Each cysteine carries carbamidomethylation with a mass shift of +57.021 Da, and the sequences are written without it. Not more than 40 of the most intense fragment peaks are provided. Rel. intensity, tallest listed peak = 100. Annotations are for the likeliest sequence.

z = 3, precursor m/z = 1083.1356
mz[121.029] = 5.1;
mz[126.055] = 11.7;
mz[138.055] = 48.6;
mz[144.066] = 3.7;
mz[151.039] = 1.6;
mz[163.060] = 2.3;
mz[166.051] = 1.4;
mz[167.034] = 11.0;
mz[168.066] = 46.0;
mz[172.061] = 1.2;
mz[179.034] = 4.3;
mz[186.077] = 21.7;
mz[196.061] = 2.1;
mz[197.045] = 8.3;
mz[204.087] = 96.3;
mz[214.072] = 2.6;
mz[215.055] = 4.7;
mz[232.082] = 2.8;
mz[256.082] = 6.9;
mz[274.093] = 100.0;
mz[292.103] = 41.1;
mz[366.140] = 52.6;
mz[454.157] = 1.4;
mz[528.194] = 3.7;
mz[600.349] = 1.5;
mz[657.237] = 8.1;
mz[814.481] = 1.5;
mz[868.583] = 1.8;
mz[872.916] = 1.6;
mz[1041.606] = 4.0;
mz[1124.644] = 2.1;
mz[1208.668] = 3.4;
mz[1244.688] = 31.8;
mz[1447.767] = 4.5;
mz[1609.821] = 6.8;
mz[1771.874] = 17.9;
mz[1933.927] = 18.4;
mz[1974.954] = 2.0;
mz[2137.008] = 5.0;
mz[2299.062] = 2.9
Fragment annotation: y6 600.349 | y8 +TI 814.481 | oxonium HexNAc fragment 138.055 | oxonium HexNAc fragment 144.066 | oxonium HexNAc-2H2O 168.066 | oxonium HexNAc-H2O 186.077 | oxonium HexNAc 204.087 | oxonium NeuAc-H2O 274.093 | oxonium NeuAc 292.103 | oxonium HexHexNAc 366.140 | oxonium Hex2HexNAc 528.194 | oxonium HexHexNAcNeuAc 657.237 | Y0 1041.606 | Y1 1244.688 | Y2 1447.767 | Y3 1609.821 | Y4 1771.874 | Y5 1933.927
Proposed sequence: N(+2204.77)ITIVTGAPR with an M+1 precursor
Reliability: 90%
Formula: C129H216N20O75
Cleavages seen: 2 of 9
Order not shown by the fragments: N1-I2, T3-I4, V5-R10

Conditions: The sample under study is from Homo sapiens. Sample conditions: strain: A375 melanoma cell line; material: cells; extract: streptavidin enrichment of biotinylated proteins. The digesting enzyme was trypsin. Recorded with HCD fragmentation (instrument: Q Exactive).